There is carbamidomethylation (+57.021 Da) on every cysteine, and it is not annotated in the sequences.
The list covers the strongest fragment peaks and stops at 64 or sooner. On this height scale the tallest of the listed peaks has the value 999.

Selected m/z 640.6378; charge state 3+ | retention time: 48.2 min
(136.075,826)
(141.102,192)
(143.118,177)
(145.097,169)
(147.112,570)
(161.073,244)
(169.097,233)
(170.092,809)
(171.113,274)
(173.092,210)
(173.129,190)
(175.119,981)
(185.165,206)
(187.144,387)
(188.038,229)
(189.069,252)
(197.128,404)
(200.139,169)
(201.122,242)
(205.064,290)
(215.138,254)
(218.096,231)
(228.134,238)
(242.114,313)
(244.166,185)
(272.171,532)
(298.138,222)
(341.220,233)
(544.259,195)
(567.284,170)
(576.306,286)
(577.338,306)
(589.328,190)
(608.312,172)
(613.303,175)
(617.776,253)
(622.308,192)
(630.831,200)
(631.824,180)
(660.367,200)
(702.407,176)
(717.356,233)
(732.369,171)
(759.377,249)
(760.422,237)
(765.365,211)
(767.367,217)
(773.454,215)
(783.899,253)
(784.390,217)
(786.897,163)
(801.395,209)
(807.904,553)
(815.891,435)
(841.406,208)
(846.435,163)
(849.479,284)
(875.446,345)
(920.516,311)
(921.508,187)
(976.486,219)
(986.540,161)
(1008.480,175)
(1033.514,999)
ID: GMTPAEAEM[Oxidation]HFLENAKK
Est. probability: 65%
Competing matches: GM[Oxidation]TPAEAEMHFLENAKK [35%]
Measured neutral mass: 1918.892 Da
Peak labels, taking the likeliest candidate:
y1 147.112
a2 161.073
b2 189.069
y9 2+ 567.284
y5 589.328
y10 2+ 631.824
y6 702.407
y13 2+ 767.367
y14-CH4SO 2+ 783.899
y14 2+ 815.891
y7 849.479
y8 986.540

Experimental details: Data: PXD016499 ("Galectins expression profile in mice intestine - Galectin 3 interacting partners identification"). Sample from Mus musculus. Conditions of this sample: strain: C57BL/6; material: jejunum enterocytes. Protein cleavage by trypsin. Fragmentation mode: HCD.